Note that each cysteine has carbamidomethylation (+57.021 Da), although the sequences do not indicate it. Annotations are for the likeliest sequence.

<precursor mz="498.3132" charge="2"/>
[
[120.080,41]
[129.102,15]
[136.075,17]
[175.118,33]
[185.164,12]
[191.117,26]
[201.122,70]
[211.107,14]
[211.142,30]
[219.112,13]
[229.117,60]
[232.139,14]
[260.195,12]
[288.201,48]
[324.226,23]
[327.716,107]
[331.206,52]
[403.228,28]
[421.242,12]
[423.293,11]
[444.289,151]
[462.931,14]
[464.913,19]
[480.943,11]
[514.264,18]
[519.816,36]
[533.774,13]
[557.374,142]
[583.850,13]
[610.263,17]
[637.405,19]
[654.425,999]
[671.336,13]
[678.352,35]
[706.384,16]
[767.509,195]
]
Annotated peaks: 175.118 is y1; 201.122 is a2; 211.107 is b2-H2O; 211.142 is int. LP; 229.117 is b2; 232.139 is y2; 324.226 is int. LPL; 327.716 is y6++; 331.206 is y3; 421.242 is b4-H2O; 423.293 is int. VLPL; 444.289 is y4; 557.374 is y5; 637.405 is y6-NH3; 654.425 is y6; 767.509 is y7
Proposed peptide: EVLPLIVGR - 99%
Modified residues: none
Formula: C46H82N12O12
Theoretical neutral mass: 994.6175 Da
Error: -5.7 ppm
Matched intensity: 82%
Bonds covered: 7 of 8
Source protein: Uncharacterized protein (PPAR00522_LOCUS19097, A0A7S0VJD0)

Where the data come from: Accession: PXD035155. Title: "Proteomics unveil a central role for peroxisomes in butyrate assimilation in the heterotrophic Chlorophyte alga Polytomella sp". This one is from Polytomella sp. SAG 198.80. Conditions of this sample: strain: SAG 198.80; material: cells; medium: HAP medium with acetate (1 gC/L); time: exponential growth phase. Protein cleavage by trypsin. MS/MS acquired on Q Exactive HF.